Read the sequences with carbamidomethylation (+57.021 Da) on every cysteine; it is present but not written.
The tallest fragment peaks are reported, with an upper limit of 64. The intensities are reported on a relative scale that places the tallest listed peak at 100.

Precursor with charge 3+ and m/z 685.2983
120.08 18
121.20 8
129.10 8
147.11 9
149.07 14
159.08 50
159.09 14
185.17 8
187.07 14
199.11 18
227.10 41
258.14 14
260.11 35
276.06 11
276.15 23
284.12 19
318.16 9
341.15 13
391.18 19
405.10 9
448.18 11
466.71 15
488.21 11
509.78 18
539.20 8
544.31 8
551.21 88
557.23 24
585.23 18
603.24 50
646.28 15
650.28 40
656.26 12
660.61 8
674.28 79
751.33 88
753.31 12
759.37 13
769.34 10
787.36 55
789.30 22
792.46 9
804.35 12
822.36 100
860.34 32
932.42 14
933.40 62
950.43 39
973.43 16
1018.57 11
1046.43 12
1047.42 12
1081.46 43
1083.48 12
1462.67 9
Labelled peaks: 822.36 y7, 751.33 y6, 551.21 y4, 674.28 b7, 933.40 y8-NH3, 159.08 a2, 603.24 internal PEGGFD, 1081.46 y9, 227.10 internal PE, 650.28 y5, 950.43 y8, 260.11 internal MQ, 860.34 b9, 276.15 y2, 789.30 b8, 284.12 b3, 391.18 y3, 199.11 internal PE-CO, 120.08 immonium F, 646.28 a7, 466.71 y8-H2O++, 187.07 b2, 258.14 y2-H2O, 932.42 y8-H2O, 341.15 internal PEGG, 656.26 b7-H2O, 804.35 y7-H2O, 488.21 internal PEGGF, 276.06 internal CD, 147.11 y1, 129.10 y1-H2O
Candidate sequences:
- DAPEGGFDAIMQATVCDEK - confident
Modifications: only the fixed ones
Precursor mass error: -1.8 ppm
Intensity explained: 76%
Bond coverage: 14 of 18
Organism: Homo sapiens

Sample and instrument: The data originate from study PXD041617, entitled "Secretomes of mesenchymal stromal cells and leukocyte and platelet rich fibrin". The material is from Homo sapiens. Sample conditions: material: L-PRF conditioned medium; extract: conditioned medium, 3 kDa ultrafiltration. The proteins underwent trypsin digestion. The measurements used LTQ Orbitrap Elite as the mass spectrometer and HCD for fragmentation.